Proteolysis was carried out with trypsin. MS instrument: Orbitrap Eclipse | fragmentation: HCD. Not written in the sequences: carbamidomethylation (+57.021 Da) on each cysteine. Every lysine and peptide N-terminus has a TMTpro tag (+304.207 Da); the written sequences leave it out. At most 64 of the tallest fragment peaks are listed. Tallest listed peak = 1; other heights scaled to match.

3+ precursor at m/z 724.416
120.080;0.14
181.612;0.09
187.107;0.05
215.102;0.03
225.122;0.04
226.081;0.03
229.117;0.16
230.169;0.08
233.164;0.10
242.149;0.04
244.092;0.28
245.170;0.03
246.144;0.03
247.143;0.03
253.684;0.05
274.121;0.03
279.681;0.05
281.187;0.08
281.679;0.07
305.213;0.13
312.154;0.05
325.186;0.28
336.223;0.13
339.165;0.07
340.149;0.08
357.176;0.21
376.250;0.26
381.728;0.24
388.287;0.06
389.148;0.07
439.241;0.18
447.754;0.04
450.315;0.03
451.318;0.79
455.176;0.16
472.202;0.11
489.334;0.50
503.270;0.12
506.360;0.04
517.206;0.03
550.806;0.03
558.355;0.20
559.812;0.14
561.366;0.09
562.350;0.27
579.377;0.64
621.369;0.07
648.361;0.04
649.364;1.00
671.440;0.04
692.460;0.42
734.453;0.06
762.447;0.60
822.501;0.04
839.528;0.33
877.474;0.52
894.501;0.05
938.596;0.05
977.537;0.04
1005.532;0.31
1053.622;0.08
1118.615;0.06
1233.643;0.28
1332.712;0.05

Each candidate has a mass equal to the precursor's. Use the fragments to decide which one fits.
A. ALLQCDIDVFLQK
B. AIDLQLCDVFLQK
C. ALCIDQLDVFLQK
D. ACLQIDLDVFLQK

The answer is ALCIDQLDVFLQK, option C.

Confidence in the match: almost certain
Peak labels:
* 120.08 = F immonium
* 187.11 = internal-DV-CO
* 215.10 = internal-DV
* 229.12 = internal-ID
* 242.15 = internal-QL
* 244.09 = internal-DQ
* 247.14 = internal-VF
* 274.12 = internal-LC
* 281.68 = y2-NH3++
* 305.21 = cleaved tag
* 357.18 = internal-IDQ
* 376.25 = b1
* 389.15 = internal-CID
* 451.32 = y1
* 472.20 = internal-DQLD
* 489.33 = b2
* 517.21 = internal-CIDQ
* 561.37 = y2-H2O
* 562.35 = y2-NH3
* 579.38 = y2
* 621.37 = a3
* 649.36 = b3
* 692.46 = y3
* 734.45 = a4
* 762.45 = b4
* 822.50 = y4-NH3
* 839.53 = y4
* 877.47 = b5
* 938.60 = y5
* 977.54 = a6
* 1005.53 = b6
* 1053.62 = y6
* 1118.62 = b7
* 1233.64 = b8
* 1332.71 = b9